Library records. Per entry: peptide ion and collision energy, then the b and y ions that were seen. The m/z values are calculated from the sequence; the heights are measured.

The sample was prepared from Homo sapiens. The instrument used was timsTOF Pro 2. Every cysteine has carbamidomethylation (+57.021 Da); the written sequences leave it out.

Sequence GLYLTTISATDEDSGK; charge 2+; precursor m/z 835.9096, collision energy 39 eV
291.166:0.34 [y(3)]
334.176:1.00 [b(3)]
406.193:0.51 [y(4)]
447.260:0.29 [b(4)]
535.236:0.37 [y(5)]
548.308:0.30 [b(5)]
649.356:0.68 [b(6)]
650.263:0.51 [y(6)]
751.310:0.18 [y(7)]
762.440:0.26 [b(7)]
822.348:0.36 [y(8)]
849.472:0.26 [b(8)]
909.380:0.37 [y(9)]
1021.556:0.21 [b(10)]
1022.464:0.17 [y(10)]
1123.511:0.67 [y(11)]
1224.559:0.23 [y(12)]
1337.643:0.12 [y(13)]
1467.685:0.24 [b(14)]
1500.706:0.32 [y(14)]

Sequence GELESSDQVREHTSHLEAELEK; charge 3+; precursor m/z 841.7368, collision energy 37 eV
429.198:0.75 [b(4)]
684.313:0.70 [b(12)^2+]
718.289:0.54 [b(7)]
718.362:0.50 [y(6)]
831.446:0.65 [y(7)]
903.424:1.00 [b(16)^2+]
903.461:0.57 [y(15)^2+]
968.505:0.46 [y(8)]
1048.006:0.60 [y(18)^2+]
1112.527:0.99 [y(19)^2+]
1124.527:0.64 [b(20)^2+]
1169.069:0.88 [y(20)^2+]

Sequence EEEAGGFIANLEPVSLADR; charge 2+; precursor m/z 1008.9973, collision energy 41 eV
259.092:0.61 [b(2)]
388.135:0.62 [b(3)]
459.172:0.37 [b(4)]
474.267:0.39 [y(4)]
516.194:0.76 [b(5)]
561.299:0.37 [y(5)]
573.215:0.50 [b(6)]
660.367:0.37 [y(6)]
720.284:0.37 [b(7)]
757.420:1.00 [y(7)]
833.368:0.33 [b(8)]
886.463:0.32 [y(8)]
904.405:0.37 [b(9)]
999.547:0.26 [y(9)]
1018.448:0.28 [b(10)]
1113.590:0.37 [y(10)]
1131.532:0.22 [b(11)]
1184.627:0.61 [y(11)]
1260.574:0.41 [b(12)]
1297.711:0.32 [y(12)]
1444.779:0.39 [y(13)]
1558.822:0.32 [y(15)]

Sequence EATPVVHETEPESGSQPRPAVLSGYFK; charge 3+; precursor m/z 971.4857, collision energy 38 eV
597.324:1.00 [b(6)]
734.383:0.53 [b(7)]
910.471:0.78 [y(17)^2+]
964.473:0.96 [b(9)]
966.458:0.29 [b(18)^2+]
974.992:0.87 [y(18)^2+]
1025.516:0.66 [y(19)^2+]
1090.037:0.10 [y(20)^2+]
1158.566:0.92 [y(21)^2+]
1208.101:0.55 [y(22)^2+]
1257.635:0.27 [y(23)^2+]
1306.161:0.79 [y(24)^2+]
1356.685:0.55 [y(25)^2+]

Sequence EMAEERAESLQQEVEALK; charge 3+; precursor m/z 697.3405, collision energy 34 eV
260.197:0.99 [y(2)]
460.277:0.69 [y(4)]
559.345:0.72 [y(5)]
637.788:0.74 [b(11)^2+]
688.388:1.00 [y(6)]
815.426:0.65 [y(14)^2+]
816.446:0.48 [y(7)]
879.947:0.75 [y(15)^2+]
915.466:0.95 [y(16)^2+]
944.505:0.49 [y(8)]
946.393:0.61 [b(8)]
980.986:0.88 [y(17)^2+]
1033.426:0.48 [b(9)]
1144.621:0.46 [y(10)]
1146.510:0.69 [b(10)]
1531.669:0.46 [b(13)]

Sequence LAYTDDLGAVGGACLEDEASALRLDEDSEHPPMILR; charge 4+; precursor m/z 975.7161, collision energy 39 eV
432.250:0.57 [y(7)^2+]
449.239:0.23 [b(4)]
540.287:1.00 [y(9)^2+]
662.322:0.54 [y(11)^2+]
679.293:0.44 [b(6)]
726.433:0.61 [y(6)]
792.377:0.55 [b(7)]
849.399:0.45 [b(8)]
920.436:0.12 [b(9)]
1019.504:0.47 [b(10)]
1348.636:0.57 [y(23)^2+]
1384.155:0.63 [y(24)^2+]
1441.176:0.39 [y(26)^2+]

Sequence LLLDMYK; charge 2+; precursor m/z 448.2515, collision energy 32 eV
227.175:0.86 [b(2)]
310.176:0.79 [y(2)]
441.217:0.87 [y(3)]
556.244:0.92 [y(4)]
669.328:1.00 [y(5)]
782.412:0.12 [y(6)]

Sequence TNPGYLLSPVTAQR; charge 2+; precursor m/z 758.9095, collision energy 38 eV
303.178:0.55 [y(2)]
313.151:0.20 [b(3)]
370.172:0.14 [b(4)]
475.262:0.22 [y(4)]
533.235:0.41 [b(5)]
574.331:0.23 [y(5)]
646.320:0.39 [b(6)]
671.383:1.00 [y(6)]
758.416:0.67 [y(7)]
759.404:0.31 [b(7)]
871.500:0.56 [y(8)]
984.584:0.98 [y(9)]
1147.647:0.12 [y(10)]
1204.668:0.14 [y(11)]
1301.721:0.21 [y(12)]
1342.700:0.24 [b(13)]

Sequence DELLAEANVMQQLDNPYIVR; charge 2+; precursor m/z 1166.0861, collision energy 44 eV
274.187:1.00 [y(2)]
358.161:0.73 [b(3)]
542.282:0.32 [b(5)]
647.388:0.61 [y(5)]
671.325:0.75 [b(6)]
742.362:0.76 [b(7)]
761.430:0.90 [y(6)]
856.405:0.54 [b(8)]
876.457:0.32 [y(7)]
955.473:0.45 [b(9)]
989.541:0.56 [y(8)]
1117.600:0.49 [y(9)]
1245.659:0.14 [y(10)]
1342.631:0.87 [b(12)]
1376.699:0.86 [y(11)]
1475.767:0.32 [y(12)]
1589.810:0.82 [y(13)]

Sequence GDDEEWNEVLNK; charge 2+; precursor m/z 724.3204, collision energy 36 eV
261.156:0.73 [y(2)]
288.083:0.53 [b(3)]
374.240:0.71 [y(3)]
417.125:0.73 [b(4)]
473.308:0.58 [y(4)]
546.168:0.84 [b(5)]
602.351:0.99 [y(5)]
716.394:0.50 [y(6)]
732.247:1.00 [b(6)]
902.473:0.54 [y(7)]
975.333:0.28 [b(8)]
1031.516:0.70 [y(8)]
1160.558:0.42 [y(9)]
1187.485:0.37 [b(10)]
1275.585:0.46 [y(10)]

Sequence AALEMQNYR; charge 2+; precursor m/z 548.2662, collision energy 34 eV
338.182:1.00 [y(2)]
452.225:0.50 [y(3)]
580.284:0.39 [y(4)]
711.324:0.71 [y(5)]
840.367:0.41 [y(6)]
953.451:0.42 [y(7)]
1024.488:0.79 [y(8)]

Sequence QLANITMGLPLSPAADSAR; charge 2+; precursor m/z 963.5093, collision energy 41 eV
242.150:1.00 [b(2)]
313.187:0.57 [b(3)]
448.215:0.50 [y(4)]
540.314:0.43 [b(5)]
687.342:0.72 [y(7)]
772.402:0.34 [b(7)]
774.374:0.60 [y(8)]
829.424:0.57 [b(8)]
942.508:0.77 [b(9)]
984.511:0.45 [y(10)]
1097.595:0.34 [y(11)]
1152.645:0.28 [b(11)]
1154.616:0.36 [y(12)]
1285.657:0.31 [y(13)]
1386.705:0.42 [y(14)]
1499.789:0.58 [y(15)]

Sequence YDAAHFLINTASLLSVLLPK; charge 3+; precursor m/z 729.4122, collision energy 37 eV
244.166:1.00 [y(2)]
279.098:0.34 [b(2)]
357.250:0.41 [y(3)]
385.263:0.38 [y(7)^2+]
421.172:0.29 [b(4)]
470.334:0.11 [y(4)]
523.259:0.87 [b(9)^2+]
558.231:0.30 [b(5)]
569.402:0.44 [y(5)]
571.363:0.23 [y(11)^2+]
573.783:0.38 [b(10)^2+]
609.301:0.33 [b(11)^2+]
652.817:0.24 [b(12)^2+]
656.434:0.69 [y(6)]
705.299:0.29 [b(6)]
709.359:0.41 [b(13)^2+]
769.518:0.29 [y(7)]
818.383:0.21 [b(7)]
882.602:0.42 [y(8)]
931.467:0.36 [b(8)]
969.634:0.14 [y(9)]
1040.671:0.13 [y(10)]
1045.510:0.20 [b(9)]
1141.719:0.05 [y(11)]
1146.558:0.10 [b(10)]
1217.595:0.17 [b(11)]
1304.627:0.05 [b(12)]